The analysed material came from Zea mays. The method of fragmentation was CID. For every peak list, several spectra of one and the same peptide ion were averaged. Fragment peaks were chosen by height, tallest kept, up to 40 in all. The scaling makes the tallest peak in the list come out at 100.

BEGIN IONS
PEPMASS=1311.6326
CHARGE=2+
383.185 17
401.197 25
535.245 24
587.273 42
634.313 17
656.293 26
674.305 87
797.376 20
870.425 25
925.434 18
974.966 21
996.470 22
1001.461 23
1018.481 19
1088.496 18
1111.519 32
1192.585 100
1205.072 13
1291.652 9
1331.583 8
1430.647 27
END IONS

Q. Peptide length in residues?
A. Residue count: 25.

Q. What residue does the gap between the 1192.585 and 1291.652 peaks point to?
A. Taking the difference yields 99.067, in agreement with valine (V), residue mass 99.068.

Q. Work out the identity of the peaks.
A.
1192.585 → y11
674.305 → b6
587.273 → b5
1111.519 → y21 2+
1430.647 → b14
656.293 → b6-H2O
401.197 → b4
870.425 → b8
535.245 → y5
1001.461 → b9
996.470 → y9
974.966 → y19 2+
797.376 → y7
1018.481 → y20 2+
1088.496 → b10
925.434 → y8
383.185 → b4-H2O
634.313 → y6
1291.652 → y12
1331.583 → b13

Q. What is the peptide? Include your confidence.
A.
1. DVSVWSPVMSGDAVPVAQYVADAMK (confidence 0.99)

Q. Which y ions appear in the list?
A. y5, y6, y7, y8, y9, y11, y12, y19, y20 and y21.

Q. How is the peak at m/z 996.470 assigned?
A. The peak at m/z 996.470 is the ion y9, which here means the last 9 residues (AQYVADAMK), charge 1+.

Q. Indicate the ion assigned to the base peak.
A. m/z 1192.585 = y11; the last 11 residues (PVAQYVADAMK), charge 1+.

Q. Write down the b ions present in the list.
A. b4, b5, b6, b8, b9, b10, b13 and b14.